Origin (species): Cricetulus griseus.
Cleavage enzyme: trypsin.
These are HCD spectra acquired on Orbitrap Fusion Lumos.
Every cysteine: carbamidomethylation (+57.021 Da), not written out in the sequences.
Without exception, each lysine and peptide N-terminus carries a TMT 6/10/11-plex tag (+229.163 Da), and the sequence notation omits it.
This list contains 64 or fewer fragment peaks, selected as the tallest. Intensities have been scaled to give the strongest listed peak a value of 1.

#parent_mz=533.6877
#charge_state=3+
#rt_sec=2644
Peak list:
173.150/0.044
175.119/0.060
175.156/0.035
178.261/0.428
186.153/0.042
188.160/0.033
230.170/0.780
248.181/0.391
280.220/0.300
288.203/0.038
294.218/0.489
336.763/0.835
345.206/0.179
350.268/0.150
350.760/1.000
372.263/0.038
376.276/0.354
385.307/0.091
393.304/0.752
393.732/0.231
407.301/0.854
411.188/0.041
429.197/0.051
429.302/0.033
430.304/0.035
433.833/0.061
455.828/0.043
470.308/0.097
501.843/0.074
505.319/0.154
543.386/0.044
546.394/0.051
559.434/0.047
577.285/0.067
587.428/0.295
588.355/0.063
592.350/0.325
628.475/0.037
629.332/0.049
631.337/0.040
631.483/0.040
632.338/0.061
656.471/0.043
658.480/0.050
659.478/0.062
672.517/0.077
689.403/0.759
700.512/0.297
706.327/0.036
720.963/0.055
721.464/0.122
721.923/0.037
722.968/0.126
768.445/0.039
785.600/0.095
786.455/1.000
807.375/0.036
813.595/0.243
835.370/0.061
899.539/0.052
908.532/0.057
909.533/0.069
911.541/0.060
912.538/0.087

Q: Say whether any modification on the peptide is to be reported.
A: No reportable modification.

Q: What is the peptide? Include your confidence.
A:
1) KLLPPSEK	secure

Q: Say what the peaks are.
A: 230.170 is cleaved tag; 294.218 is b1²⁺; 345.206 is y4²⁺; 350.760 is b2²⁺; 376.276 is y1; 393.732 is y5²⁺; 407.301 is b3²⁺; 411.188 is int PPSE; 455.828 is b4²⁺; 505.319 is y2; 559.434 is a1; 587.428 is b1; 592.350 is y3; 672.517 is a2; 689.403 is y4; 700.512 is b2; 768.445 is y5-H2O; 785.600 is a3; 786.455 is y5; 813.595 is b3; 899.539 is y6